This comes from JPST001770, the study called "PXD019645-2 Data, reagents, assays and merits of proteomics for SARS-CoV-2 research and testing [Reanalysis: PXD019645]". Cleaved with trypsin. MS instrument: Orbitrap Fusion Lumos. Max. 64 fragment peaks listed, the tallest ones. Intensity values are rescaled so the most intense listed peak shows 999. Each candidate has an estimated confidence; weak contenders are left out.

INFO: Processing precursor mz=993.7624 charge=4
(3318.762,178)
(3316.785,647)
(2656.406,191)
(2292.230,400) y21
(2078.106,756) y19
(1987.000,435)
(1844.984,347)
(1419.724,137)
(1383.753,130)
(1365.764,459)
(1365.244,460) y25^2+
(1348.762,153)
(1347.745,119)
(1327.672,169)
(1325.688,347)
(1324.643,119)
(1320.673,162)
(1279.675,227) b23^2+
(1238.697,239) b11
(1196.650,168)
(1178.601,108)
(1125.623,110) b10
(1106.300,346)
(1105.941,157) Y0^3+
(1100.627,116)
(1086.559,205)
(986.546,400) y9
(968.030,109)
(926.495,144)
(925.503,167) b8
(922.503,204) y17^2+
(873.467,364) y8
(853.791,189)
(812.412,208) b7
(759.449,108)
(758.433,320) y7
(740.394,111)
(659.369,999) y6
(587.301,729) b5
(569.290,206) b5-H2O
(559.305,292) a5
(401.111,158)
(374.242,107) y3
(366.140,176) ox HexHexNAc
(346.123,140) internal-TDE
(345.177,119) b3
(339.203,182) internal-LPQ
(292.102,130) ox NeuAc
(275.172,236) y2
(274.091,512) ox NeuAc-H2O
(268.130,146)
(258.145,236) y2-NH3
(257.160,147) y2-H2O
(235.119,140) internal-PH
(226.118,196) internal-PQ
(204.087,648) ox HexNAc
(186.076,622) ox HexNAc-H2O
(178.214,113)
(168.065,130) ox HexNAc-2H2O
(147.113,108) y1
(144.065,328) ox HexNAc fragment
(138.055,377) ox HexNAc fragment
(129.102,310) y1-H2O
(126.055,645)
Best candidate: KTDELPQLVTLPHPNLHGPEILDVPSTVQK with O-linked sugar of composition HexNAc1Hex1NeuAc1 (+656.228 Da); the site is not settled, probability 0.90